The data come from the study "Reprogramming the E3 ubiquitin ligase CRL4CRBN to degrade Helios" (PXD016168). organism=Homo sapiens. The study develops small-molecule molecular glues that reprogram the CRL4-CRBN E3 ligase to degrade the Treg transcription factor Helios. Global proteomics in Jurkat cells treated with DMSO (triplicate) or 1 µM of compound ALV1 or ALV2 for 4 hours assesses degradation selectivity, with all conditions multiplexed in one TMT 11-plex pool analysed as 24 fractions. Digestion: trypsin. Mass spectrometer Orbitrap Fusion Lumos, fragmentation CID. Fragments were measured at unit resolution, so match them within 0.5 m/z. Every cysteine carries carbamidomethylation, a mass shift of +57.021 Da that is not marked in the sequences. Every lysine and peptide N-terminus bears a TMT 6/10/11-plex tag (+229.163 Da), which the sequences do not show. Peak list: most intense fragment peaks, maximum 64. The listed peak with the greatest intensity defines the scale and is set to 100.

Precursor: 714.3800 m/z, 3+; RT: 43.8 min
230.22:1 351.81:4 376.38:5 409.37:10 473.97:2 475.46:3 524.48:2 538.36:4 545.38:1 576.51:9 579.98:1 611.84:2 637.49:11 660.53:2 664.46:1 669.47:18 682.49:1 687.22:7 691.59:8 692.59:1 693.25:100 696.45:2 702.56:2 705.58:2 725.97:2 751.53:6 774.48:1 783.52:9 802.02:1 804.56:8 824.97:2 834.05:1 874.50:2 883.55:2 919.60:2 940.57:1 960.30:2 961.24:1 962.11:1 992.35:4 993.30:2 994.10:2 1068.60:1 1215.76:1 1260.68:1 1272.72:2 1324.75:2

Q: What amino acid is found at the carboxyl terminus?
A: Lysine (K)

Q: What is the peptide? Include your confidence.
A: KDDEEM(+15.99)DIDTVK (firm, 99%)

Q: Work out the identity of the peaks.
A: b2++ (351.81), y1 (376.38), b3++ (409.37), b4++ (473.97), y2 (475.46), b5++ (538.36), y3 (576.51), b6++ (611.84), b7-H2O++ (660.53), b7++ (669.47), y4 (691.59), y4 isotope (692.59), b2 (702.56), b9++ (783.52), y5 (804.56), b11++ (883.55), y6 (919.60), y9 (1324.75)

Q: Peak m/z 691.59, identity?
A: Ion y4 is the peak at m/z 691.59: the last 4 residues (DTVK), charge 1+.

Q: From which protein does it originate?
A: Snurportin-1 (SNUPN, O95149), residues 81 to 92.

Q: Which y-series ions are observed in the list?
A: y1, y2, y3, y4, y5, y6 and y9.